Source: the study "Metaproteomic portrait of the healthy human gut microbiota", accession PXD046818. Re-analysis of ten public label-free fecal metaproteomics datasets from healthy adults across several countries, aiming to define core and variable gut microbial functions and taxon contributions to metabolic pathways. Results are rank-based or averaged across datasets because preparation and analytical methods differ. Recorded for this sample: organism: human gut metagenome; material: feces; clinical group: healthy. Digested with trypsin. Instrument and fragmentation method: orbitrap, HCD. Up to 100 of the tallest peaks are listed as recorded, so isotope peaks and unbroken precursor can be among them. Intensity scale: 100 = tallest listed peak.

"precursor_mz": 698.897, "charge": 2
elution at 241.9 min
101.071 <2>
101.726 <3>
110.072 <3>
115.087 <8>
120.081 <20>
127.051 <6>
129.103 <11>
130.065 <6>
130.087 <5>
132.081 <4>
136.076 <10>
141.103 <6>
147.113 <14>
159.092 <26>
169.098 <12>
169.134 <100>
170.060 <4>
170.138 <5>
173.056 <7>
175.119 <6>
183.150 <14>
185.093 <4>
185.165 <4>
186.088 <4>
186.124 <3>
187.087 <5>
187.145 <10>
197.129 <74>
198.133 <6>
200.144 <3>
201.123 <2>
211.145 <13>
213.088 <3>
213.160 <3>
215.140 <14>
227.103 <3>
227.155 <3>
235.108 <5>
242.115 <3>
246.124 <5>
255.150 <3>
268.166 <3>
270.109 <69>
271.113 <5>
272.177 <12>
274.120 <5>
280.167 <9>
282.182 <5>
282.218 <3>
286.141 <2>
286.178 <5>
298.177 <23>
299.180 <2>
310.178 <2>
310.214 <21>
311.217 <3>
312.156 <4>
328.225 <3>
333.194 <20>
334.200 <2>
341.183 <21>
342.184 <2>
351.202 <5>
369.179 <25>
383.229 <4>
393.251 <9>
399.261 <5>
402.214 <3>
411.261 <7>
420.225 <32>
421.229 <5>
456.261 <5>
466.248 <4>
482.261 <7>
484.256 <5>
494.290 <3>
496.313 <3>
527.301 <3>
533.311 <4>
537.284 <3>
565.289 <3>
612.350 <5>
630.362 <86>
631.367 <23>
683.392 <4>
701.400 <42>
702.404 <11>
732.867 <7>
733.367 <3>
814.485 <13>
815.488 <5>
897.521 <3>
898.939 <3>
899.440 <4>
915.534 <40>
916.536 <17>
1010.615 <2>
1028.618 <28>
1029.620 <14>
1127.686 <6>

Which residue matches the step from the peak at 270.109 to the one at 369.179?
The peaks are 99.070 apart, matching valine (V) with residue mass 99.068.

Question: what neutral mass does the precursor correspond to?
In daltons, 1395.779, from (m/z − 1.00728) × 2.

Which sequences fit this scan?
GDPVITIAPLSWK
Probability correct: 99%

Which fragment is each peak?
[(147.11, "y1"), (333.19, "y2"), (420.23, "y3"), (533.31, "y4"), (630.36, "y5"), (701.40, "y6"), (351.20, "y6^2+"), (814.49, "y7"), (915.53, "y8"), (1028.62, "y9"), (1127.69, "y10"), (173.06, "b2"), (270.11, "b3"), (369.18, "b4"), (482.26, "b5"), (129.10, "y1-H2O"), (130.09, "y1-NH3"), (402.21, "y3-H2O"), (612.35, "y5-H2O"), (683.39, "y6-H2O"), (897.52, "y8-H2O"), (1010.62, "y9-H2O"), (242.12, "a3"), (341.18, "a4"), (141.10, "AP-CO internal"), (169.10, "AP internal"), (169.13, "PV-CO internal"), (183.15, "PL-CO internal"), (185.09, "DP-CO internal"), (185.17, "VI-CO internal"), (187.15, "IT-CO internal"), (197.13, "PV internal"), (201.12, "LS internal"), (211.15, "PL internal"), (213.09, "DP internal"), (213.16, "VI internal"), (215.14, "IT internal"), (246.12, "SW-CO internal"), (268.17, "TIA-H2O internal"), (274.12, "SW internal"), (280.17, "PLS-H2O internal"), (282.18, "IAP internal"), (286.18, "TIA internal"), (298.18, "PLS internal"), (310.21, "PVI internal"), (312.16, "DPV internal"), (328.23, "ITI internal"), (383.23, "TIAP internal"), (399.26, "ITIA internal"), (411.26, "PVIT internal"), (484.26, "PLSW internal"), (159.09, "imm(W)"), (170.14, "PV-CO internal M+1"), (198.13, "PV internal M+1"), (271.11, "b3 M+1"), (299.18, "PLS internal M+1"), (311.22, "PVI internal M+1"), (334.20, "y2 M+1"), (342.18, "a4 M+1"), (421.23, "y3 M+1"), (631.37, "y5 M+1"), (702.40, "y6 M+1"), (815.49, "y7 M+1"), (916.54, "y8 M+1"), (1029.62, "y9 M+1")]

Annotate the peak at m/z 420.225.
Identity of m/z 420.225: y3 - the last 3 residues (SWK), charge 1+.

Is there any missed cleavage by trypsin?
There are none.

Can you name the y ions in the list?
y1, y2, y3, y4, y5, y6, y7, y8, y9 and y10.